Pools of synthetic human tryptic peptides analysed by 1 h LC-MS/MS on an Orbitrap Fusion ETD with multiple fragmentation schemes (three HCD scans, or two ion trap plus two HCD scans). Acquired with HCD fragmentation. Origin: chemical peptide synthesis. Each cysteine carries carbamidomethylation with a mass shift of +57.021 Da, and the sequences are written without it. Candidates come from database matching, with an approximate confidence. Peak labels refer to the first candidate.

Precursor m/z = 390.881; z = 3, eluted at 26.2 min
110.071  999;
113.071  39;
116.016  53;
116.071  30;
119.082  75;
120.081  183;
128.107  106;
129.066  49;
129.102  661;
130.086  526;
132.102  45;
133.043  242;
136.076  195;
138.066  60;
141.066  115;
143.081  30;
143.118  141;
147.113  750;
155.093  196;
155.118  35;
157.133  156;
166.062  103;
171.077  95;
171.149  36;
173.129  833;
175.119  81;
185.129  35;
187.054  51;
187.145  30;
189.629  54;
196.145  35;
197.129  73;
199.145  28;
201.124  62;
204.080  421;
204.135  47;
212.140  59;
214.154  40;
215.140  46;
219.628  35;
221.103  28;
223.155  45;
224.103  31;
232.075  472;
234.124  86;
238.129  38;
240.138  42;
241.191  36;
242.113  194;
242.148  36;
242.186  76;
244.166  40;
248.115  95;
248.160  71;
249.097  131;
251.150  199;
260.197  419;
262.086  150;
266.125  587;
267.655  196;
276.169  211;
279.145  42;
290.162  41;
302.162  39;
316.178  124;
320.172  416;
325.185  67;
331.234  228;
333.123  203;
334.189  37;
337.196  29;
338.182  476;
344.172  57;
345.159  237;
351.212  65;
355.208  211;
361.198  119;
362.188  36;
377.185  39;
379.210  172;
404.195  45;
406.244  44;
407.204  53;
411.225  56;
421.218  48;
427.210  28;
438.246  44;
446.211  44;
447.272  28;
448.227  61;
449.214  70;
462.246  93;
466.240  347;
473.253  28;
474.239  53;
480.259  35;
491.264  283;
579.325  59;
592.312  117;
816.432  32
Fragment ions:
y1	147.113
y2	260.197
y3	331.234
y4	491.264
y5	592.312
b2	201.124
b3	338.182
b4	466.240
b5	579.325
b5++	290.162
y1-H2O	129.102
y1-NH3	130.086
y2-H2O	242.186
y4-H2O	473.253
y4-NH3	474.239
y7-NH3	816.432
b3-H2O	320.172
b4-H2O	448.227
b4-NH3	449.214
a2	173.129
a4	438.246
int AL-CO	157.133
int AL	185.129
int LT-CO	187.145
int LT-H2O	197.129
int CA-CO	204.080
int QL-CO	214.154
int LT	215.140
int IH-CO	223.155
int CA	232.075
int HQ-CO	238.129
int QL	242.148
int IH	251.150
int TC	262.086
int HQ	266.125
int TCA	333.123
int CAL	345.159
int IHQ	379.210
int HQLT	480.259
imm. H	110.071
imm. C(cam)	133.043
Hits:
1. SIHQLTCALK, 99%
Molecular formula: C50H87N15O15S | Monoisotopic mass: 1169.6227 Da | Share of listed intensity explained: 69%